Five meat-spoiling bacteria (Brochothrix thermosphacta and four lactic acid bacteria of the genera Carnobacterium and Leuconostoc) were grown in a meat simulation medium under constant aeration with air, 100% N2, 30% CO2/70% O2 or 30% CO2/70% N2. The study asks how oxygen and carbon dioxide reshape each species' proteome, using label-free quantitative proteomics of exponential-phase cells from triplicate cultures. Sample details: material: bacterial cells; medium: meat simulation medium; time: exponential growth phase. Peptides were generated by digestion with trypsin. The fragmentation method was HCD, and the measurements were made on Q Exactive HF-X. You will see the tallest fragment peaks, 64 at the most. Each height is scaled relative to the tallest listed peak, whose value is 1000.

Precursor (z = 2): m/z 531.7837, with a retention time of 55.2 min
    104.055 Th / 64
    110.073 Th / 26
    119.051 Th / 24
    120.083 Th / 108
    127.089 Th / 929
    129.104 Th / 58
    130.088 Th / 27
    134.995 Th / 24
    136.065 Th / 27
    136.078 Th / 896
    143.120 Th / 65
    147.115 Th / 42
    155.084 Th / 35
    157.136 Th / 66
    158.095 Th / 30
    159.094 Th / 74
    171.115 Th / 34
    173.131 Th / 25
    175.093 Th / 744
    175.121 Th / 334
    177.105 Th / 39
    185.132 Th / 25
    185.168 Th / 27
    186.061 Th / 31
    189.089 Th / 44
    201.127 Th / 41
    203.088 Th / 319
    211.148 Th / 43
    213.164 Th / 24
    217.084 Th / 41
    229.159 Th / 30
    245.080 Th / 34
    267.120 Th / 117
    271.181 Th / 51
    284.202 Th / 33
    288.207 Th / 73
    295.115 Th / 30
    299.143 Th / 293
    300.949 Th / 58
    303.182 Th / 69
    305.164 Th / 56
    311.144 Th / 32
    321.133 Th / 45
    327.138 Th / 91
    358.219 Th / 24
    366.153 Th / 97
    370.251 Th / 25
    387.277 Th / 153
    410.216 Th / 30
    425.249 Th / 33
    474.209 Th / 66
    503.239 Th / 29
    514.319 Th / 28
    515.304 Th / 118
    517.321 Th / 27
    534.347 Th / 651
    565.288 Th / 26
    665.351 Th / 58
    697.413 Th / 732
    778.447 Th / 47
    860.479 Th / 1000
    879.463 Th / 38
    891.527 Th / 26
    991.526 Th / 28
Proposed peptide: AMYYFVLR [99%]
Monoisotopic mass: 1061.5368 Da; Precursor mass error: +15.1 ppm; Matched intensity: 71%; Bond coverage: 7 of 7; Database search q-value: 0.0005; Taxon: Brochothrix thermosphacta
Peaks accounted for:
104.055 → immonium M
120.083 → immonium F
136.078 → immonium Y
158.095 → y1-NH3
175.093 → a2
175.121 → y1
185.168 → int. VL-CO
203.088 → b2
213.164 → int. VL
267.120 → int. MY-CO
271.181 → y2-NH3
288.207 → y2
295.115 → int. MY
299.143 → int. YY-CO
311.144 → int. YF
327.138 → int. YY
366.153 → b3
370.251 → y3-NH3
387.277 → y3
410.216 → int. YFV
474.209 → int. YYF
517.321 → y4-NH3
534.347 → y4
697.413 → y5
860.479 → y6
991.526 → y7